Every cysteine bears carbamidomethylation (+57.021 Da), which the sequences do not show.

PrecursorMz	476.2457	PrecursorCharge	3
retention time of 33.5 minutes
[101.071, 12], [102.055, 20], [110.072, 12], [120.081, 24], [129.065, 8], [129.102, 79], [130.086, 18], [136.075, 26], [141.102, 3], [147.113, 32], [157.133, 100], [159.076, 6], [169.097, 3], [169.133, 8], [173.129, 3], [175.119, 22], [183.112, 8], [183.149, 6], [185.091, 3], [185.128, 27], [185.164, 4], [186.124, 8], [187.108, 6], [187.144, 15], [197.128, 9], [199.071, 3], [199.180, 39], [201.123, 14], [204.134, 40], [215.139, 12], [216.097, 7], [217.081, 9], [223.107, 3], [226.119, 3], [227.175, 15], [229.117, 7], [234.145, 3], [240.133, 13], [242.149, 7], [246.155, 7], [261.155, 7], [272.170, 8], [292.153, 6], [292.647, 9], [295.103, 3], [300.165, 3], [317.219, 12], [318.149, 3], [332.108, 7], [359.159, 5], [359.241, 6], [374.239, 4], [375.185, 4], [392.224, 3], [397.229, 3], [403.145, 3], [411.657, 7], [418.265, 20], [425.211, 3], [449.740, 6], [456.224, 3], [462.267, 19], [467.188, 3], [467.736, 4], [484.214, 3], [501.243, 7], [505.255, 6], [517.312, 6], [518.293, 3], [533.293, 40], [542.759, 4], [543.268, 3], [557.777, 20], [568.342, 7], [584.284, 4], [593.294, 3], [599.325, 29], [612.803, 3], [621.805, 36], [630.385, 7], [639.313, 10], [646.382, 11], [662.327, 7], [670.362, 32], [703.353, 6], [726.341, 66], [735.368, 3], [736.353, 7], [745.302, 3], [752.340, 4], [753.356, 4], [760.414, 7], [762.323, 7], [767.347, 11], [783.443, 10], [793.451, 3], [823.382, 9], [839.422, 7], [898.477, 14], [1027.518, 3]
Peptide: AIGASEDLAHSSIR [99%]
Modifications: none; Chemical formula: C59H99N19O22; Share of listed intensity explained: 33%; Organism: Nasonia vitripennis; Residues the ladder does not order: A1-I2, S11-I13
Identified fragments: 157.133 = a2; 621.805 = y12++; 670.362 = y6; 599.325 = y5; 185.128 = b2; 175.119 = y1; 102.055 = imm(E); 557.777 = y10++; 462.267 = y4; 898.477 = y8; 110.072 = imm(H); 783.443 = y7; 242.149 = b3; 332.108 = int SED; 216.097 = int GAS; 449.740 = y8++; 505.255 = y9-H2O++; 612.803 = y12-H2O++; 593.294 = y11++; 403.145 = int ASED; 300.165 = y5++; 1027.518 = y9; 425.211 = int HSSI; 392.224 = y7++

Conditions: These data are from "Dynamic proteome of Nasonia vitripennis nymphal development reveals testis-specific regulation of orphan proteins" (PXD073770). The biological source of the sample is Nasonia vitripennis. Protein digestion was performed with trypsin. Instrument used: Q Exactive HF.